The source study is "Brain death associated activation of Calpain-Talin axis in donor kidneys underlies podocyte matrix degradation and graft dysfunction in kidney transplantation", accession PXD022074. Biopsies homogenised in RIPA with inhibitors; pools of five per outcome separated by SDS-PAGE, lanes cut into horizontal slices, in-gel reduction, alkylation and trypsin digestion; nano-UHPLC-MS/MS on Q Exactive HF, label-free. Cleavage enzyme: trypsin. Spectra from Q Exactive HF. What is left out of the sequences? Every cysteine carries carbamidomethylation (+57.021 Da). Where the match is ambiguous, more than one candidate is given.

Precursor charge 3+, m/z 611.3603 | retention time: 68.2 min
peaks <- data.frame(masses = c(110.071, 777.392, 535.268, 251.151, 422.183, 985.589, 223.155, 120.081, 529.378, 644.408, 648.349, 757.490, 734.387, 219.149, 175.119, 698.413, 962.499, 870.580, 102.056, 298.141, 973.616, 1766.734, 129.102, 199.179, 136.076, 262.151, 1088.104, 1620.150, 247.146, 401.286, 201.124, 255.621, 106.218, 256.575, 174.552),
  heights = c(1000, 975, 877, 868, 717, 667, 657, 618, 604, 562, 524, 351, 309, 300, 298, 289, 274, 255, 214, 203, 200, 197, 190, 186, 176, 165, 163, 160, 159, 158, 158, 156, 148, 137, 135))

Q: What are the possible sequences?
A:
#1 HLVSPEALDLLDKLLR (secure, 99%)

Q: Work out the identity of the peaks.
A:
ion	m/z
immonium E	102.056
immonium H	110.071
y1+	175.119
a2+	223.155
b2+	251.151
internal-PEA	298.141
y3+	401.286
y4+	529.378
y5+	644.408
y12++	698.413
b7+	734.387
y6+	757.490
y7+	870.580
b9+	962.499
y8+	985.589

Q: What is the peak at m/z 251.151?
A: mz=251.151; ion=b2+; description=the first 2 residues (HL), charge 1+

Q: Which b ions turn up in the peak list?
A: b2, b7 and b9.

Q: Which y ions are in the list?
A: y1, y3, y4, y5, y6, y7, y8 and y12.